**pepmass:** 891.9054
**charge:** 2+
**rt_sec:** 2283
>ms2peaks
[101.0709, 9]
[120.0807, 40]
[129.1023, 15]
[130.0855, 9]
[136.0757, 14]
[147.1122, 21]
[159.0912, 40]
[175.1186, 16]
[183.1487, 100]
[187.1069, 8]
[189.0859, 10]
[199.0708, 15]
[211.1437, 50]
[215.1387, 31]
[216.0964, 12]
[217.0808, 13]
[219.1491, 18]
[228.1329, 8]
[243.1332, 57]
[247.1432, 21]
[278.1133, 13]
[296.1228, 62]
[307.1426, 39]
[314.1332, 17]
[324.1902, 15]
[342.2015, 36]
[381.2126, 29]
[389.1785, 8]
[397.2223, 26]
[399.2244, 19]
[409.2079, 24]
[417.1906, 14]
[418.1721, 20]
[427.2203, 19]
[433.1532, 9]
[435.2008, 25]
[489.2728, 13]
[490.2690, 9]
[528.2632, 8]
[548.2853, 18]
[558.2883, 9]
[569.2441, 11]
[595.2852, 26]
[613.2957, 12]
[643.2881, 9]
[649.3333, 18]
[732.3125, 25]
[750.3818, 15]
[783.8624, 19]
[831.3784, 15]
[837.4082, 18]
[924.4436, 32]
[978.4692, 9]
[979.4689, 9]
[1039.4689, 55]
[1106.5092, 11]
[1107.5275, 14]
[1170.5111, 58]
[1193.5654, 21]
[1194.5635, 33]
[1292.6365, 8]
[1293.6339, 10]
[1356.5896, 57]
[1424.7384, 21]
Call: ESPIWMDSSTTLQC(+57.02)K, firm
Precursor mass error: -0.1 ppm
Matched intensity: 64%
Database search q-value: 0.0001
Precursor neutral mass: 1781.796 Da
Order not fixed by the main ion series: E1-S2
Fragment ions: imm(Q) 101.0709 | y1-H2O 129.1023 | y1-NH3 130.0855 | y1 147.1122 | imm(W) 159.0912 | int PI-CO 183.1487 | a2 189.0859 | b2-H2O 199.0708 | int PI 211.1437 | int TL 215.1387 | b2 217.0808 | b3-H2O 296.1228 | y2 307.1426 | b3 314.1332 | int PIW 397.2223 | a4 399.2244 | b4-H2O 409.2079 | y3-H2O 417.1906 | y3-NH3 418.1721 | b4 427.2203 | int WMD 433.1532 | y3 435.2008 | int PIWM 528.2632 | y4 548.2853 | b5-H2O 595.2852 | b5 613.2957 | int PIWMD 643.2881 | y5 649.3333 | y6 750.3818 | y13++ 783.8624 | y7 837.4082 | y8 924.4436 | y9 1039.4689 | y10 1170.5111 | y11 1356.5896

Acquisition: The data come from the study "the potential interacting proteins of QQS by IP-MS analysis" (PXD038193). organism=Arabidopsis thaliana. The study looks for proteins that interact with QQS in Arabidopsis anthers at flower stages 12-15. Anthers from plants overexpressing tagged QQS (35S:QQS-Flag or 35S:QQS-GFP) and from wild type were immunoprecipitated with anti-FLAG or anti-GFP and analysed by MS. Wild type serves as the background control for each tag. Recorded for this sample: material: anthers; time: flower stage 12-15; genotype: QQS overexpression (35S:QQS-Flag); extract: anti-FLAG immunoprecipitation. The digestion used trypsin. Measured on LTQ (HCD).